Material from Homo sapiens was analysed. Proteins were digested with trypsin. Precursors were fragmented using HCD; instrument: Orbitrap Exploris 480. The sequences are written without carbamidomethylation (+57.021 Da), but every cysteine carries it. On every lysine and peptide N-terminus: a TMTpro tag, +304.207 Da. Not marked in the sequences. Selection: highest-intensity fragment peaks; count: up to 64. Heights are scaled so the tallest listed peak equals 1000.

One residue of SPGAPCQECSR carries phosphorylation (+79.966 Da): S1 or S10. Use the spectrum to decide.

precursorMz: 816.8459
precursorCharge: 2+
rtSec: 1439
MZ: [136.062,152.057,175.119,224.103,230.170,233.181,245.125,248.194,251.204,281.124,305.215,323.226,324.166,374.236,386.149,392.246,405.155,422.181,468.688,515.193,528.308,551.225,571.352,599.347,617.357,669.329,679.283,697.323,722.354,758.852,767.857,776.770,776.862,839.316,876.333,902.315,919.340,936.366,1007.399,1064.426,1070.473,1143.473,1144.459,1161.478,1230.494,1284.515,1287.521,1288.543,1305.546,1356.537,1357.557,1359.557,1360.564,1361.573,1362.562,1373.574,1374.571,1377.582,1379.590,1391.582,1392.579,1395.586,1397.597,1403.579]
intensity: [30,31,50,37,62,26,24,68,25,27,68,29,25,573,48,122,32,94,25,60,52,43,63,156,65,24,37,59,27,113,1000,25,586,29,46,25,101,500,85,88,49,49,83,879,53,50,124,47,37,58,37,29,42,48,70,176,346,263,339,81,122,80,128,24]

Compatible with y3 at 422.181, y7 at 936.366 and y10 at 1161.478: S1. Not compatible: S10. The site turns out to be S1: S(ph)PGAPCQECSR.

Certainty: high, 99%
Peak labels: y1 at 175.12, y2-NH3 at 245.13, whole tag at 305.22, int PCQ at 386.15, y3-NH3 at 405.16, y3 at 422.18, y7²⁺ at 468.69, int PCQE at 515.19, b3-H3PO4 at 528.31, y4 at 551.23, b4-H3PO4 at 599.35, a4 at 669.33, y5 at 679.28, b4 at 697.32, p-H3PO4²⁺ at 767.86, y6 at 839.32, y7-NH3 at 919.34, y7 at 936.37, y8 at 1007.40, y9 at 1064.43, y10-H2O at 1143.47, y10-NH3 at 1144.46, y10 at 1161.48